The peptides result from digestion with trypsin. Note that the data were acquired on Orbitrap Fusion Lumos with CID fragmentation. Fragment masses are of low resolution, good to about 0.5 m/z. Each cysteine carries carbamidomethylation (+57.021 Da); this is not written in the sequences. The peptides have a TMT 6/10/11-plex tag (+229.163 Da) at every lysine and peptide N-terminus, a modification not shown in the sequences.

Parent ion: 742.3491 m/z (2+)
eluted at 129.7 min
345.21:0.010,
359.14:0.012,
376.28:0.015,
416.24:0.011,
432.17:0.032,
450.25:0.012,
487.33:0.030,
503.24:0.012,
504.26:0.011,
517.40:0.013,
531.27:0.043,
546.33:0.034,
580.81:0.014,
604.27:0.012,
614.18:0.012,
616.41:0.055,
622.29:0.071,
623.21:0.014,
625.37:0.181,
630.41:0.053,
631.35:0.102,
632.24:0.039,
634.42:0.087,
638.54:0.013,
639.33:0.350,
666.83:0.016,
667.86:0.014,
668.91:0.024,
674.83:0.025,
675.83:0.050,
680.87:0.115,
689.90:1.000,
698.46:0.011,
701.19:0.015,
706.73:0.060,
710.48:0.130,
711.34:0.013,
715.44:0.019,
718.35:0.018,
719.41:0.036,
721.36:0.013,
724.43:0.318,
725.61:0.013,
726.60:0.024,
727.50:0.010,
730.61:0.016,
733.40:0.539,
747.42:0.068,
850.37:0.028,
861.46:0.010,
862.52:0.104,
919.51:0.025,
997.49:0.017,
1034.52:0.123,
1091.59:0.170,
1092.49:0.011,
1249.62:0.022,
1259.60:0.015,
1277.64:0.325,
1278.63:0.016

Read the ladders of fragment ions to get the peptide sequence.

The precursor appears at m/z 742.3491 with charge 2+; its neutral mass is 1482.684 Da.

y series | from C-terminus | start H2O + H+ (19.018):
y 450.25: +431.23 = residues left unassigned
y 622.29: +172.04 = possibly A + T, or D + G
y 850.37: +228.08 = possibly D + L/I, or E + V, or M + P, or N + N
The gap from the last y ion to the whole peptide (MH+) is 633.32, which corresponds to residues left unassigned

b ions in order from the N-terminus, measured from a proton (1.007):
b2 487.33: +486.32 = possibly A + W, or C(+57.02) + P, or E + Q, or R + T, after taking off the terminal +229.16
b3 634.42: +147.09 = F
b4 747.42: +113.00 = L/I
b5 862.52: +115.10 = D
b6 919.51: +56.99 = G
b7 1034.52: +115.01 = D
b8 1091.59: +57.07 = G
b9 1277.64: +186.05 = W
Delta mass, final b ion to full peptide (MH+ minus water): 188.04 = possibly G + M, or S + T

Together the steps give <gap 486.32>FLDGDGW<gap 188.04>, with each open stretch written as its mass. Leu and Ile weigh the same, so both are written L.

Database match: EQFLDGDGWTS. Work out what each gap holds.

486.32: (+229.16)-EQ, 486.264 by calculation
188.04: TS, 188.080 by calculation
Its calculated mass is 1482.683 Da, and the precursor gives 1482.684.

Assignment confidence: very high, 99%
Matched peaks: 432.17 = y4-H2O | 450.25 = y4 | 487.33 = b2 | 616.41 = b3-H2O | 622.29 = y6 | 623.21 = y6+i | 634.42 = b3 | 733.40 = prec-H2O^2 | 747.42 = b4 | 850.37 = y8 | 862.52 = b5 | 919.51 = b6 | 1034.52 = b7 | 1091.59 = b8 | 1092.49 = b8+i | 1249.62 = a9 | 1277.64 = b9 | 1278.63 = b9+i